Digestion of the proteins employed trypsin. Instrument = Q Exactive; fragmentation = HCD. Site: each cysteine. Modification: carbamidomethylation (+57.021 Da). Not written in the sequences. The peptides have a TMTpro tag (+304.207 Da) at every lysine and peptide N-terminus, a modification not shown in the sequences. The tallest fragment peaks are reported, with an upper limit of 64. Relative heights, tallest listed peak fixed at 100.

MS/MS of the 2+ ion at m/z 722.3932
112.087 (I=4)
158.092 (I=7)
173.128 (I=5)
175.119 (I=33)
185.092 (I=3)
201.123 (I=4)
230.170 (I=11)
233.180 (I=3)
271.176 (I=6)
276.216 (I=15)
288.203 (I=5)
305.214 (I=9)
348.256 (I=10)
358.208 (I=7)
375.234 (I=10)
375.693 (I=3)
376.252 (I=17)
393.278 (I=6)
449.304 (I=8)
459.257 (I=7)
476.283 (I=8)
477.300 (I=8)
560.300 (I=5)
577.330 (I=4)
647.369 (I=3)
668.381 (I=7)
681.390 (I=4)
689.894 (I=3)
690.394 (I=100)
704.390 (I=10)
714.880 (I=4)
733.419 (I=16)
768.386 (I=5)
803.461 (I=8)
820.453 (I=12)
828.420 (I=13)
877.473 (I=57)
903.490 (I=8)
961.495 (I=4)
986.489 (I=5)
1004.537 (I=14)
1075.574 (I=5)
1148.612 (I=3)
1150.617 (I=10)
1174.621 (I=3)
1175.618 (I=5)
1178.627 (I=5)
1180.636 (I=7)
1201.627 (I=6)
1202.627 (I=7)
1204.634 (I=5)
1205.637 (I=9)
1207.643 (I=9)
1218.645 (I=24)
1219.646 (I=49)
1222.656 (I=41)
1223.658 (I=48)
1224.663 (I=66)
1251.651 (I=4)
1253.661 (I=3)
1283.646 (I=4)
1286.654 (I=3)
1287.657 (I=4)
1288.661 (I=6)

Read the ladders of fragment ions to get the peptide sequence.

Converting the precursor at m/z 722.3932 (2+) to neutral mass gives 1442.772 Da.

Beginning at water plus a proton (19.018), read the y ions from the C-terminus:
y1 175.119: +156.101 = R
y2 288.203: +113.084 = L/I
y3 375.234: +87.031 = S
y4 476.283: +101.049 = T
y5 577.330: +101.047 = T
y(n) 733.419: +156.089 = a gap that could be R, or G + V
y(n) 820.453: +87.034 = S
The whole peptide (MH+) lies 623.33 above the last y ion, matching residues left unassigned

Beginning at a proton (1.007), read the b ions from the N-terminus:
b1 376.252: +375.245 = A with the terminal +304.21
b2 477.300: +101.048 = T
b(n) 768.386: +291.086 = a gap that could be C(+57.02) + M

Given the precursor mass, the b ion at 477.300 and the y ion at 820.453 break bonds that are 147.03 apart: M(+15.99)
Given the precursor mass, the b ion at 768.386 and the y ion at 733.419 break bonds that are 57.02 apart: G
Given the precursor mass, the b ion at 768.386 and the y ion at 577.330 break bonds that are 99.07 apart: V

The matched peptide reads ATM[+15.9949]SGVTTSLR and has a calculated mass of 1442.772 Da. Telling L from I takes more than these masses.

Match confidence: 99%
What each peak is:
690.39	precursor-CH4SO^2+
175.12	y1
376.25	b1
733.42	y7
1004.54	y10-CH4SO
820.45	y8
704.39	b5-CH4SO
375.23	y3
348.26	a1
305.21	whole tag
449.30	a2
477.30	b2
476.28	y4
803.46	b6-CH4SO
903.49	y9-CH4SO
459.26	y4-NH3
358.21	y3-NH3
158.09	y1-NH3
271.18	y2-NH3
768.39	b5
288.20	y2
560.30	y5-NH3
112.09	Imm-R-NH3
577.33	y5
1251.65	b10-H2O
647.37	b4-CH4SO